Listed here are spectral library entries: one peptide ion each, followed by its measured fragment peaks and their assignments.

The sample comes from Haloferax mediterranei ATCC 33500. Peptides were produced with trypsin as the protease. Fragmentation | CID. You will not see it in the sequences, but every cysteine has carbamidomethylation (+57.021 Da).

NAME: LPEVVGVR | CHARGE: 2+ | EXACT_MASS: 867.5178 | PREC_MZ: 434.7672
m/z (Th), rel. int., annotation
70.06, 29.5, immonium P
72.08, 10.0, immonium V
74.06, 3.5, 
82.02, 1.7, 
84.04, 2.1, immonium E-H2O
86.10, 14.5, immonium L/I
98.06, 4.9, 
101.07, 3.6, 
102.05, 2.8, 
112.04, 3.4, 
117.07, 1.3, 
120.08, 5.7, 
132.05, 3.5, 
150.06, 1.4, 
151.06, 2.3, 
154.12, 1.7, 
156.10, 1.9, 
175.12, 3.9, y1
182.13, 2.8, 
183.15, 8.4, a2
199.11, 4.6, int PE-CO
201.12, 1.5, 
211.14, 11.6, b2
227.10, 7.9, int PE
260.11, 3.0, 
262.11, 2.7, 
272.17, 1.4, 
273.12, 2.3, 
274.18, 2.8, 
313.12, 3.2, 
314.19, 5.8, y3-NH3
321.64, 3.6, 
322.17, 1.5, 
326.16, 2.6, 
331.21, 8.4, y3
340.18, 2.4, b3
365.15, 1.3, 
369.22, 3.9, y7-H2O^2+
375.19, 2.7, 
376.73, 4.2, 
378.22, 100.0, y7^2+
383.19, 2.4, 
385.19, 3.4, 
391.65, 3.1, 
425.24, 3.3, int PEVV
430.28, 12.7, y4
439.25, 2.3, b4
455.62, 1.3, 
464.24, 3.7, 
466.12, 1.3, 
487.26, 1.6, 
488.32, 1.4, 
511.11, 4.3, 
520.73, 2.2, 
529.35, 6.6, y5
538.32, 3.4, b5
540.27, 1.7, 
540.67, 1.8, 
554.76, 1.5, 
598.34, 1.4, 
615.79, 1.9, 
658.39, 13.0, y6
755.44, 9.1, y7
804.38, 2.4, 
END
Match confidence: 0.99

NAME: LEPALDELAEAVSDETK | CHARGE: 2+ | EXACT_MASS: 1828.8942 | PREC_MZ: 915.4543
m/z (Th), rel. int., annotation
70.06, 9.7, immonium P
86.10, 10.0, immonium L/I
102.05, 1.7, immonium E
169.10, 3.5, int PA
190.03, 2.1, 
201.12, 2.4, 
215.14, 6.8, a2
233.16, 1.7, 
243.13, 8.1, b2
245.08, 2.1, int DE
282.18, 4.0, int PAL
397.21, 5.5, int PALD
400.22, 1.7, 
416.09, 2.8, 
422.24, 1.8, 
434.72, 2.2, 
492.23, 5.3, y4
499.16, 2.5, 
499.66, 1.9, 
524.31, 5.3, b5
542.28, 1.7, 
579.26, 10.0, y5
626.72, 2.2, 
634.00, 1.9, 
639.33, 2.5, b6
678.32, 2.0, y6
682.65, 2.3, 
736.20, 4.2, 
749.37, 2.4, y7
768.37, 1.7, b7
773.31, 2.4, 
785.02, 2.3, 
785.41, 1.7, 
794.39, 100.0, y15^2+
796.01, 2.2, 
801.41, 2.4, 
839.41, 1.7, 
840.41, 3.0, 
866.36, 2.3, 
868.69, 2.3, 
871.79, 1.7, 
878.41, 4.3, y8
879.43, 1.8, 
880.03, 3.0, 
881.46, 2.8, b8
890.69, 2.0, 
893.35, 1.9, 
897.93, 2.1, 
900.21, 6.4, 
901.27, 3.5, 
908.67, 3.3, 
909.39, 2.8, 
917.36, 3.7, 
949.44, 8.7, y9
952.50, 2.6, b9
1009.51, 1.7, 
1062.52, 2.6, y10
1110.38, 2.8, 
1153.56, 1.7, 
1191.57, 3.9, y11
1251.65, 2.5, b12
1306.59, 4.0, y12
1419.66, 1.9, y13
1587.75, 2.8, y15
END
Match confidence: 0.99